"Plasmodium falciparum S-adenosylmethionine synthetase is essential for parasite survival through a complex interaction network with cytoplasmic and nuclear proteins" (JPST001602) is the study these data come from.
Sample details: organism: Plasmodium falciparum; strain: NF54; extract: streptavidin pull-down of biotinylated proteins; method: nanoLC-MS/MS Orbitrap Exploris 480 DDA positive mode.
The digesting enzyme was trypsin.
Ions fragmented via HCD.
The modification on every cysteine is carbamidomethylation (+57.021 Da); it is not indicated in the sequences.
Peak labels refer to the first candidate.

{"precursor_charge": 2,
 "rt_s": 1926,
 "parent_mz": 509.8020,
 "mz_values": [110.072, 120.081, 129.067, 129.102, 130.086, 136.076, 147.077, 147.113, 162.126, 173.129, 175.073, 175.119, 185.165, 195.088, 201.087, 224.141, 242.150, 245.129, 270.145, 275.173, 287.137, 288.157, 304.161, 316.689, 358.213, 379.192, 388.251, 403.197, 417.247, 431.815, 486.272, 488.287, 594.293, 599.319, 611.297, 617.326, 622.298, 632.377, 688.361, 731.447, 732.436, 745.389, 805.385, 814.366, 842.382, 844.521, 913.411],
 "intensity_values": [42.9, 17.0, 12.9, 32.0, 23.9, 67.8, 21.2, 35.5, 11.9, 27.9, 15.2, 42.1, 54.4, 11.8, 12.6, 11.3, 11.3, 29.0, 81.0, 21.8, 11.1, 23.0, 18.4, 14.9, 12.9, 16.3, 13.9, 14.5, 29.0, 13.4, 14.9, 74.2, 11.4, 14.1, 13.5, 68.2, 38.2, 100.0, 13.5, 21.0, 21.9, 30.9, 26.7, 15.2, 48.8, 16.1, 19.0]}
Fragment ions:
147.113: y1
275.173: y2
388.251: y3
632.377: y5
316.689: y5^2
731.447: y6
844.521: y7
175.073: b2
288.157: b3
129.102: y1-18
130.086: y1-17
270.145: b3-18
147.077: a2
358.213: int(PFI)
486.272: int(PFIQ)
120.081: F immonium
Likeliest peptide: SSLVPFIQK (very high)
Formula: C48H79N11O13
Theoretical neutral mass: 1017.5859 Da
Matched intensity: 36%
Bonds covered: 6 of 8
Order not shown by the fragments: P5-F6